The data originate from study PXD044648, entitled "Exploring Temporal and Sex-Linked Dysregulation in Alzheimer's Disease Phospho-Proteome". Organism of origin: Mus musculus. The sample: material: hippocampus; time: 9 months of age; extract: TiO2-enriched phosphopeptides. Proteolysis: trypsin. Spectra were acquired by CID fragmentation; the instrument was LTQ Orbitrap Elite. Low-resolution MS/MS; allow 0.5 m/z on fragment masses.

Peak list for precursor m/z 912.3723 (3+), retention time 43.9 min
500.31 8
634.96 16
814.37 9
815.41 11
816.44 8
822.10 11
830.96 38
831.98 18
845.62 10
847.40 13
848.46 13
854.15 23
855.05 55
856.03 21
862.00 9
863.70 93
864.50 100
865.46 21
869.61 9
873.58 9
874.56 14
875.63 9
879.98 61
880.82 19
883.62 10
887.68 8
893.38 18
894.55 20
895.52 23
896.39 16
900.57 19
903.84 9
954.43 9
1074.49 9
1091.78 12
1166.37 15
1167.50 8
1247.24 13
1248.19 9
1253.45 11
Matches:
1) SS(+79.97)PDSPENT(+79.97)PPPTPTAPSSGSQHSGR (outside chance, 25%)
2) SSPDS(+79.97)PENT(+79.97)PPPTPTAPSSGSQHSGR (outside chance, 20%)
3) SS(+79.97)PDS(+79.97)PENTPPPTPTAPSSGSQHSGR (outside chance, 15%)
4) S(+79.97)SPDSPENT(+79.97)PPPTPTAPSSGSQHSGR (outside chance, 10%)
The fragments leave the site open.
Measured neutral mass: 2734.095 Da
Fragment assignments, taking the likeliest candidate:
- 879.98: precursor-H3PO4^3+
- 830.96: y17^2+
- 634.96: y13^2+
- 1091.78: y21^2+ or b22-H3PO4^2+
- 815.41: y8
- 883.62: y25^3+
- 1074.49: b10-H3PO4
- 500.31: y10^2+